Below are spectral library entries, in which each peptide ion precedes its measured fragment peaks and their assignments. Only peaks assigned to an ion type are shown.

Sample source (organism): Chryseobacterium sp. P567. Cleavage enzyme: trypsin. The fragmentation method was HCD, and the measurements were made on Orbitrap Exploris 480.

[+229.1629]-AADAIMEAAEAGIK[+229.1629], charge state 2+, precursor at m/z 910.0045
230.17 -> I=83 [whole tag]
273.21 -> I=13 [a1]
301.21 -> I=30 [b1]
344.25 -> I=7 [a2]
372.24 -> I=17 [b2]
376.28 -> I=73 [y1]
487.27 -> I=100 [b3]
489.36 -> I=12 [y2]
546.38 -> I=38 [y3]
558.31 -> I=61 [b4]
617.42 -> I=39 [y4]
643.40 -> I=12 [a5]
671.39 -> I=59 [b5]
746.46 -> I=23 [y5]
802.43 -> I=28 [b6]
817.50 -> I=23 [y6]
888.53 -> I=29 [y7]
901.00 -> I=15 [parent-H2O(2+)]
903.48 -> I=6 [a7]
931.47 -> I=41 [b7]
1002.51 -> I=29 [b8]
1017.58 -> I=20 [y8]
1073.55 -> I=23 [b9]
1148.62 -> I=46 [y9]
1202.59 -> I=24 [b10]
1261.70 -> I=13 [y10]
1273.63 -> I=15 [b11]
1330.65 -> I=16 [b12]
1332.74 -> I=29 [y11]
1443.73 -> I=8 [b13]
1447.77 -> I=9 [y12]
1518.80 -> I=10 [y13]
Confidence: very strong, 99%

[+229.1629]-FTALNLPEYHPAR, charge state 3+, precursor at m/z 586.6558
110.07 -> I=71 [Imm-H]
120.08 -> I=7 [Imm-F]
136.08 -> I=20 [Imm-Y]
175.12 -> I=15 [y1]
199.11 -> I=9 [int. PE-CO]
200.14 -> I=4 [int. LN-CO]
227.10 -> I=16 [int. PE]
228.13 -> I=6 [int. LN]
230.17 -> I=27 [whole tag]
240.64 -> I=4 [y4(2+)]
273.13 -> I=5 [int. YH-CO]
301.13 -> I=6 [int. YH]
326.18 -> I=9 [y3-NH3]
343.21 -> I=38 [y3]
377.24 -> I=7 [b1]
390.17 -> I=6 [int. PEY]
435.22 -> I=17 [y7(2+)]
478.29 -> I=16 [b2]
480.27 -> I=18 [y4]
521.33 -> I=6 [a3]
527.22 -> I=10 [int. PEYH]
531.31 -> I=3 [b3-H2O]
549.32 -> I=73 [b3]
634.41 -> I=6 [a4]
643.33 -> I=28 [y5]
644.39 -> I=4 [b4-H2O]
662.41 -> I=64 [b4]
748.45 -> I=14 [a5]
754.36 -> I=4 [y6-H2O]
772.37 -> I=22 [y6]
776.45 -> I=97 [b5]
852.40 -> I=5 [y7-NH3]
861.54 -> I=4 [a6]
869.42 -> I=100 [y7]
889.53 -> I=11 [b6]
982.51 -> I=4 [y8]
Confidence: very strong, 99%

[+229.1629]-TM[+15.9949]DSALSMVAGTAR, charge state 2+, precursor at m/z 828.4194
175.12 -> I=6 [y1]
229.13 -> I=1 [y2-NH3]
230.17 -> I=15 [whole tag]
303.22 -> I=4 [a1]
331.22 -> I=5 [b1]
475.27 -> I=2 [y5]
529.28 -> I=7 [b3-CH4SO]
574.33 -> I=1 [y6]
593.28 -> I=2 [b3]
687.35 -> I=3 [b5-CH4SO]
792.40 -> I=2 [y8]
796.42 -> I=100 [parent-CH4SO(2+)]
800.44 -> I=3 [b6-CH4SO]
887.47 -> I=2 [b7-CH4SO]
905.49 -> I=2 [y9]
976.53 -> I=2 [y10]
1018.51 -> I=2 [b8-CH4SO]
1063.56 -> I=10 [y11]
1082.51 -> I=1 [b8]
1178.58 -> I=3 [y12]
1188.61 -> I=1 [b10-CH4SO]
1261.62 -> I=4 [y13-CH4SO]
Confidence: very strong, 99%

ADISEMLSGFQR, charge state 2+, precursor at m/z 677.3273
120.08 -> I=18 [Imm-F]
158.09 -> I=5 [y1-NH3]
159.08 -> I=10 [a2]
173.13 -> I=5 [int. IS-CO]
175.12 -> I=26 [y1]
183.11 -> I=7 [int. IS-H2O]
187.07 -> I=21 [b2]
189.09 -> I=6 [int. SE-CO]
199.07 -> I=6 [int. SE-H2O]
201.12 -> I=20 [int. IS]
217.08 -> I=19 [int. SE]
286.15 -> I=13 [y2-NH3]
298.14 -> I=5 [int. DIS-H2O]
300.16 -> I=10 [b3]
303.18 -> I=6 [y2]
312.16 -> I=8 [int. ISE-H2O]
316.15 -> I=5 [int. DIS]
330.17 -> I=4 [int. ISE]
348.12 -> I=13 [int. SEM]
369.18 -> I=10 [b4-H2O]
387.19 -> I=6 [b4]
433.22 -> I=5 [y3-NH3]
450.24 -> I=5 [y3]
461.21 -> I=4 [int. ISEM]
490.24 -> I=5 [y4-NH3]
498.22 -> I=6 [b5-H2O]
507.27 -> I=31 [y4]
577.27 -> I=7 [y5-NH3]
594.30 -> I=74 [y5]
690.36 -> I=4 [y6-NH3]
707.38 -> I=61 [y6]
838.42 -> I=70 [y7]
949.45 -> I=7 [y8-H2O]
967.46 -> I=44 [y8]
1036.49 -> I=10 [y9-H2O]
1037.48 -> I=4 [y9-NH3]
1054.50 -> I=100 [y9]
1167.58 -> I=6 [y10]
Confidence: very strong, 99%

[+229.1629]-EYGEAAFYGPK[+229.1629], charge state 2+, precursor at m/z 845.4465
136.08 -> I=3 [Imm-Y]
230.17 -> I=100 [whole tag]
331.22 -> I=7 [a1]
359.21 -> I=16 [b1]
376.28 -> I=37 [y1]
473.33 -> I=16 [y2]
522.28 -> I=6 [b2]
530.35 -> I=22 [y3]
579.30 -> I=5 [b3]
680.35 -> I=5 [a4]
693.41 -> I=16 [y4]
708.34 -> I=14 [b4]
779.38 -> I=10 [b5]
836.44 -> I=5 [parent-H2O(2+)]
840.48 -> I=11 [y5]
850.41 -> I=19 [b6]
911.52 -> I=6 [y6]
969.48 -> I=5 [a7]
982.56 -> I=7 [y7]
997.48 -> I=17 [b7]
1132.55 -> I=4 [a8]
1160.54 -> I=12 [b8]
1168.62 -> I=6 [y9]
1217.56 -> I=8 [b9]
1331.68 -> I=8 [y10]
Confidence: very strong, 99%